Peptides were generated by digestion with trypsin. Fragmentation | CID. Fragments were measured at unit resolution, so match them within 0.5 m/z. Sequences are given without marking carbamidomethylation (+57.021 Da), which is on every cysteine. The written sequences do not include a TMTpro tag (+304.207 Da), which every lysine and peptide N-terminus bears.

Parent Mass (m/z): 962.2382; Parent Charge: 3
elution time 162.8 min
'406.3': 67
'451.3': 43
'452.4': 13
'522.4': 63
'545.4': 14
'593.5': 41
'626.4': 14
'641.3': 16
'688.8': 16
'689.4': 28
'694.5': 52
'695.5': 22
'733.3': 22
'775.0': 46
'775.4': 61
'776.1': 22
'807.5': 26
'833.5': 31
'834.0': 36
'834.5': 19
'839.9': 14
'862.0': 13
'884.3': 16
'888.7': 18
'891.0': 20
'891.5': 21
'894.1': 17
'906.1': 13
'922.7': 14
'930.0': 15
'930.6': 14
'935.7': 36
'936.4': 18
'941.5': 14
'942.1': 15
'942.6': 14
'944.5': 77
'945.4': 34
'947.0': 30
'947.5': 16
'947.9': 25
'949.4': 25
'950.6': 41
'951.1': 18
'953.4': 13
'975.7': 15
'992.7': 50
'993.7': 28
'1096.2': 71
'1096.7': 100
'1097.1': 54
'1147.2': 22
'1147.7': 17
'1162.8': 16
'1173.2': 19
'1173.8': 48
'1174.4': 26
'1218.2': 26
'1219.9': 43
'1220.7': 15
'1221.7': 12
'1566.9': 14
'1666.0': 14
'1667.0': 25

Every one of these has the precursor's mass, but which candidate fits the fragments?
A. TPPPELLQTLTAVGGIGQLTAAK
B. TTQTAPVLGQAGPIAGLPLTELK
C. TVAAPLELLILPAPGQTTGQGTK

Option A.

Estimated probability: 99%
Fragment ions: b1 = 406.3 | y1 = 451.3 | y1 M+1 = 452.4 | y2 = 522.4 | y3 = 593.5 | y4 = 694.5 | b12-H2O^2+ = 775.0 | y5 = 807.5 | b13^2+ = 834.0 | b14^2+ = 862.0 | y6 = 935.7 | b16^2+ = 947.0 | b17^2+ or y7-NH3 = 975.7 | y7 = 992.7 | y7 M+1 = 993.7 | b19^2+ = 1096.2 | y9 = 1162.8 | b21-H2O^2+ = 1173.2 | y10 = 1219.9 | y10 M+1 = 1220.7 | b12 = 1566.9 | b13 = 1666.0